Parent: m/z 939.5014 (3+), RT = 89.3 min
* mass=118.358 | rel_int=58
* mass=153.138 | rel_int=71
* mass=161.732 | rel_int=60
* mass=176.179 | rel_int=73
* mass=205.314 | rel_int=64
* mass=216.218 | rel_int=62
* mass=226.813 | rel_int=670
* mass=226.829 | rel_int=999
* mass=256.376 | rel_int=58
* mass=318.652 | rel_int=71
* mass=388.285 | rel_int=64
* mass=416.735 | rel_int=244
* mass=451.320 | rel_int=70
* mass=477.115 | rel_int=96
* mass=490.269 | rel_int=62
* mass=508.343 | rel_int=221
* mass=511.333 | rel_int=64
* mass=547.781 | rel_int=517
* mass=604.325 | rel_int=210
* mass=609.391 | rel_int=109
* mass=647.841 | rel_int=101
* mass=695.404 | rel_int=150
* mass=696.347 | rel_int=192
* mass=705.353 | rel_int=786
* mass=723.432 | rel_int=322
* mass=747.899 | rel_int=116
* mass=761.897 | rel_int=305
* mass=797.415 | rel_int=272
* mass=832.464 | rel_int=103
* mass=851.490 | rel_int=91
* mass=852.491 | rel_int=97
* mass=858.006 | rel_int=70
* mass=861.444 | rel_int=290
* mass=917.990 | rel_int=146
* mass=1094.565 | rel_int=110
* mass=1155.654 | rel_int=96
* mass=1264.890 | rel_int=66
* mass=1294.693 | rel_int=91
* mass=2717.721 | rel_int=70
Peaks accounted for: y1 at 451.320, y2 at 508.343, y3 at 609.391, y4 at 723.432, y5 at 851.490, b3 at 695.404, b4 at 832.464, b4²⁺ at 416.735, b5²⁺ at 490.269, b6 at 1094.565, b6²⁺ at 547.781, b7²⁺ at 604.325, b8²⁺ at 647.841, b9²⁺ at 705.353, b10²⁺ at 761.897, b11²⁺ at 797.415, b12²⁺ at 861.444, b13²⁺ at 917.990, b9-H2O²⁺ at 696.347, y5 13C at 852.491
Proposed peptide: (+304.21)-LNYHFDISDIAQLMQNTGK(+304.21)
ID confidence: 0.99
Mods: a TMTpro tag on the N-terminus and a TMTpro tag on K19
Monoisotopic mass: 2815.4824 Da
Bonds covered: 16 of 18
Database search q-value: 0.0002
Residues the ladder does not order: L1-Y3

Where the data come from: Digestion protease: trypsin. Acquisition was done on Orbitrap Fusion Lumos.